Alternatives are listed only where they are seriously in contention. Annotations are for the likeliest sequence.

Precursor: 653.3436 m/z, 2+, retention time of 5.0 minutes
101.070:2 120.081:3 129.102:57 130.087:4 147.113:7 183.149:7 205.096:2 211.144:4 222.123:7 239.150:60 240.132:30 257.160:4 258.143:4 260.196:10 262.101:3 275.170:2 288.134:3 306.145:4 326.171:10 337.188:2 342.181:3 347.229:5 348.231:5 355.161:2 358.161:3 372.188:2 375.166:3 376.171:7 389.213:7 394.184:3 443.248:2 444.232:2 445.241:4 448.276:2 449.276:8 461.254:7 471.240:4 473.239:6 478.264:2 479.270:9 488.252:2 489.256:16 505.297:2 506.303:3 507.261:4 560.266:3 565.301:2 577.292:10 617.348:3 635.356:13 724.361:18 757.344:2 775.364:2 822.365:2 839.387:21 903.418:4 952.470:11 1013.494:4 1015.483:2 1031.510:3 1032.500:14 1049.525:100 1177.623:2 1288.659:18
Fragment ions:
101.070	a1
120.081	immonium F
129.102	y1-H2O
130.087	y1-NH3
147.113	y1
183.149	internal PL-CO
211.144	internal PL
239.150	b2-H2O
240.132	b2-NH3
257.160	b2
258.143	y2-NH3
275.170	y2
326.171	internal PLD
337.188	b3-NH3
372.188	y3-NH3
389.213	y3
473.239	y4-NH3
560.266	y5-NH3
565.301	b5-NH3
577.292	y5
724.361	y6
822.365	y7-NH3
839.387	y7
952.470	y8
1013.494	b9-H2O
1031.510	b9
1032.500	y9-NH3
1049.525	y9
1177.623	y10
ID: QKPLDFSTNQK
Assignment confidence: very strong, 99%
PTMs: none
Precursor neutral mass: 1304.673 Da

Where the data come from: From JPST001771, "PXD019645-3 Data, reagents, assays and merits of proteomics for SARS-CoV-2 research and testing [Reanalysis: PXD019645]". Conditions of this sample: material: cells. Digest: trypsin. The instrument in this experiment was Orbitrap Fusion Lumos.